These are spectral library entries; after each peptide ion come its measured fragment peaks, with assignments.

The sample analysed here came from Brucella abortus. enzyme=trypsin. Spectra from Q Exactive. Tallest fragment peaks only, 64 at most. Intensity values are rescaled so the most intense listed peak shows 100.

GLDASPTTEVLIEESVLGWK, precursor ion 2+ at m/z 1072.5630
143.119 10 a2+
171.114 12 b2+
274.106 13
286.141 35 b3+
313.116 14
357.176 11 b4+
390.214 10 y3+
429.197 10 int. PTTE
444.210 14 b5+
503.296 19 y4+
528.270 12 int. PTTEV
641.353 14 int. PTTEVL
947.481 53 y8+
1060.562 63 y9+
1173.653 68 y10+
1174.641 42
1225.242 11
1272.718 44 y11+
1401.772 18 y12+
1502.834 15 y13+
1503.805 12
1682.894 12 y15-H2O+
1700.894 100 y15+
1787.927 13 y16+
Match confidence: firm, 99%